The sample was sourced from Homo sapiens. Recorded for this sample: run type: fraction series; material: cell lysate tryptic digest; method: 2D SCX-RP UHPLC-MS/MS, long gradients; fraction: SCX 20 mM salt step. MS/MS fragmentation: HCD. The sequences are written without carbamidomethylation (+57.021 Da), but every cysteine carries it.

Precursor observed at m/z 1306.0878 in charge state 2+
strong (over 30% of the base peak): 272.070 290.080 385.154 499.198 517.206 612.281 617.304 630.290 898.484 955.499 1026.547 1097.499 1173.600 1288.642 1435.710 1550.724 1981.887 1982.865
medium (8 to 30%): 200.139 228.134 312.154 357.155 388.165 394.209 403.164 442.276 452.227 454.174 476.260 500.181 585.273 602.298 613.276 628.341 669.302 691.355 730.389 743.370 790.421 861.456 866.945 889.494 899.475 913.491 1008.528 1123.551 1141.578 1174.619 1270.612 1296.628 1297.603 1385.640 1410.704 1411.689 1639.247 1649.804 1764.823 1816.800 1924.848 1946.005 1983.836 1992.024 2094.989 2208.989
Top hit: ECINLGCDVDFDFAGPAIHGSAVF [99%]
Mods: only the fixed ones | Error: +3.5 ppm | Explained intensity: 67% | Cleavages seen: 16 of 23 | Organism: Homo sapiens | Order not shown by the fragments: E1-C2, P16-A17, H19-F24
Labelled peaks: internal IN-CO 200.139; internal IN 228.134; b(2)-H2O 272.070; b(2) 290.080; b(3)-H2O 385.154; internal CIN 388.165; b(3) 403.164; internal PAIHG 476.260; b(4)-H2O 499.198; b(4)-NH3 500.181; b(4) 517.206; a(5) 602.298; b(5)-H2O 612.281; b(5)-NH3 613.276; y(6) 617.304; b(5) 630.290; b(6)-H2O 669.302; y(7) 730.389; y(9) 898.484; y(10) 955.499; y(11)-H2O 1008.528; y(11) 1026.547; y(12) 1173.600; y(13)-H2O 1270.612; y(13) 1288.642; y(14) 1435.710; y(15) 1550.724; y(16) 1649.804; y(17) 1764.823; y(18) 1924.848; y(19) 1981.887; y(20) 2094.989; y(21) 2208.989